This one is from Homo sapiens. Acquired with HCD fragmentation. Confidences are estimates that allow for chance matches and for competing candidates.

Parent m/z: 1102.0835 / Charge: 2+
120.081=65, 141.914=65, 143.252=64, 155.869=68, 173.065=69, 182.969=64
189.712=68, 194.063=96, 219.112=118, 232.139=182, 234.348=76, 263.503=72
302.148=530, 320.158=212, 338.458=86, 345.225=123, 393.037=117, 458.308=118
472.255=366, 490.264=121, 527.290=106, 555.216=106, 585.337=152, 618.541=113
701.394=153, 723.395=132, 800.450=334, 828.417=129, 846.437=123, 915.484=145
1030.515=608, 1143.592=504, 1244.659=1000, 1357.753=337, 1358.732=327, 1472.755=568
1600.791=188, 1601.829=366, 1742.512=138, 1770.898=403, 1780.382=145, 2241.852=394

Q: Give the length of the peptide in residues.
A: A total of 20 residues.

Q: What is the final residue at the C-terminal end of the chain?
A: That is arginine (R).

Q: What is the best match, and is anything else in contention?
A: FATIGLQDITLDDVNEIIGR
Reliability: secure, 99%

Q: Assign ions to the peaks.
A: imm. F 120.08, b2+ 219.11, y2+ 232.14, b3-H2O+ 302.15, b3+ 320.16, y3+ 345.23, y4+ 458.31, b5-H2O+ 472.26, b5+ 490.26, b6-H2O+ 585.34, y6+ 701.39, y7+ 800.45, b8-H2O+ 828.42, b8+ 846.44, y8+ 915.48, y9+ 1030.52, y10+ 1143.59, y11+ 1244.66, y12+ 1357.75, y13+ 1472.76, y14+ 1600.79, y16+ 1770.90